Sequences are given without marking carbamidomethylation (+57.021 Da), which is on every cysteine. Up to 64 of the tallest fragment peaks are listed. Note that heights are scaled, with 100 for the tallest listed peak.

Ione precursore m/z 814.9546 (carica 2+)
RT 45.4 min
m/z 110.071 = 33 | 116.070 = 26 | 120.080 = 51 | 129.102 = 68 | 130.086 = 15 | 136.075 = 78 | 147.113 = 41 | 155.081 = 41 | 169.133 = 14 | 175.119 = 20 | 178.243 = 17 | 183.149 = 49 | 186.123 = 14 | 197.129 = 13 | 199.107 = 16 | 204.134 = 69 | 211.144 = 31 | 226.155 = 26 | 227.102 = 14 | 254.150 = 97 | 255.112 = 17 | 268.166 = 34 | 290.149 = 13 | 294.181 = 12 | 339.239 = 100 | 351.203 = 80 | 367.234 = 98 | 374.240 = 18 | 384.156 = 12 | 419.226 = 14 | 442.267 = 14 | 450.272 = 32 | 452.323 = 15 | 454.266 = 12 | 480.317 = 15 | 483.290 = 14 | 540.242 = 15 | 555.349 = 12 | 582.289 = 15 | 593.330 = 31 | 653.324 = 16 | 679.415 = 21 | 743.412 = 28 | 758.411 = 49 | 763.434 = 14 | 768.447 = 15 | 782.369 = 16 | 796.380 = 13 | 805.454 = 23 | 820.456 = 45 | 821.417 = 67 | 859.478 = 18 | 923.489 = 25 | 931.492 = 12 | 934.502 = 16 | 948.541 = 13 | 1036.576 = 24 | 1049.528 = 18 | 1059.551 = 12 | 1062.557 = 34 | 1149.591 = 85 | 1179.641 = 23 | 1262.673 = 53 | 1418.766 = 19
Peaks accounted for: F immonium (120.080) | y_1-18 (129.102) | y_1-17 (130.086) | y_1 (147.113) | PG internal (155.081) | a_2 (183.149) | y_2-18 (186.123) | y_2 (204.134) | b_2 (211.144) | PGV internal (254.150) | b_3 (268.166) | a_4 (339.239) | y_3 (351.203) | b_4 (367.234) | y_4 (450.272) | a_5 (452.323) | PGVIS internal (454.266) | b_5 (480.317) | y_5 (593.330) | y_15^2 (758.411) | y_7 (763.434) | y_8 (820.456) | b_10 (923.489) | y_9-17 (931.492) | b_11 (1036.576) | y_10 (1062.557) | y_11 (1149.591) | b_12 (1179.641) | y_12 (1262.673) | y_14 (1418.766)
Likeliest peptide: LPGVISNQGGIE[+14.0157]VFGK (fairly high)
Modifications: methylation on E12
Explained intensity: 65%
Backbone bonds with an ion: 14 of 15
Order not fixed by the main ion series: N7-Q8

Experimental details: Material from Prevotella intermedia ATCC 25611 = DSM 20706 was analysed. Sample conditions: strain: ATCC 25611; medium: brain-heart infusion and tryptic soy broth with hemin, vitamin K and cysteine; time: 24 h growth. The peptides come from proteins digested with trypsin. The instrument was Orbitrap Fusion Lumos.